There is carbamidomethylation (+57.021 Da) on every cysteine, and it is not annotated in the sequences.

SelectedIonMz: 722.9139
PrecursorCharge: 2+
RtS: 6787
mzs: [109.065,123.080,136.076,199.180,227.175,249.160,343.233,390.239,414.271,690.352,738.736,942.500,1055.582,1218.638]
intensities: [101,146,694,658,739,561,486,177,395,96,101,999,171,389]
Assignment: LLYIGGEWVAPVK
Posterior probability: 0.90
Alternatives: -
Mods: none; Calculated mass: 1443.8126 Da; Mass error: +0.5 ppm; Explained intensity: 82%; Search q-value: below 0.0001; From protein: Aldehyde dehydrogenase domain-containing protein (CHLRE_13g605650v5, A8JAX9); Organism: Chlamydomonas reinhardtii; Neutral mass: 1443.813 Da; Stretches of unproven order: G5-V9, P11-K13
Assigned peaks:
Imm-Y: 136.076
a2: 199.180
b2: 227.175
y3: 343.233
b3: 390.239
y4: 414.271
y9: 942.500
y10: 1055.582
y11: 1218.638

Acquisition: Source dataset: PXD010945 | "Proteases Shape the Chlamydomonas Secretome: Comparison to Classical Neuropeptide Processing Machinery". Organism of origin: Chlamydomonas reinhardtii. Protease: trypsin. What were the spectra measured on? Orbitrap Fusion.